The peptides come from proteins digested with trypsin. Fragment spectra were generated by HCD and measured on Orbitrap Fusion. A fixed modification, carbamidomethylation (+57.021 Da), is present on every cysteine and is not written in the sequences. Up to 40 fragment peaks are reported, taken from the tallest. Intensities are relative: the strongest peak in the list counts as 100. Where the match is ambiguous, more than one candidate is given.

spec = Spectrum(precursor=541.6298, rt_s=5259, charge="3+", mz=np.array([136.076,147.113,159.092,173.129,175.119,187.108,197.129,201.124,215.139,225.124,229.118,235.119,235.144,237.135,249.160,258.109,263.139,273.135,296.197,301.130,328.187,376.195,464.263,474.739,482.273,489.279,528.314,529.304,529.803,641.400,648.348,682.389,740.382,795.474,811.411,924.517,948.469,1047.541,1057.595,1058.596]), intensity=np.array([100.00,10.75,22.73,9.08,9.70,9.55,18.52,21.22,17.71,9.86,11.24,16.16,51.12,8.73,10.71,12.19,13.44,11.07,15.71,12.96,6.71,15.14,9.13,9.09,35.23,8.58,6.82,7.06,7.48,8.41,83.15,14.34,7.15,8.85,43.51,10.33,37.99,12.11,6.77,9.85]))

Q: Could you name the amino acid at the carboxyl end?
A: Residue: arginine (R).

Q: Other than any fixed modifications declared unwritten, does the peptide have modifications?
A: No modifications to list.

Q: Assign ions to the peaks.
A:
175.119 y1
648.348 y5
811.411 y6
948.469 y7
474.739 y7²⁺
1047.541 y8
263.139 b2
235.144 a2
173.129 int(LS-CO)
197.129 int(PV)
201.124 int(LS)
237.135 int(VH)
273.135 int(HY-CO)
301.130 int(HY)
136.076 Y immonium

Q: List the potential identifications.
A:
1. VYLSLVHYPVYNR [confident]
Another precursor seems to contribute: ELGAEVVEISLPHTK (3+), giving y1 147.113, y4 482.273, y6 682.389, y7 795.474, y8 924.517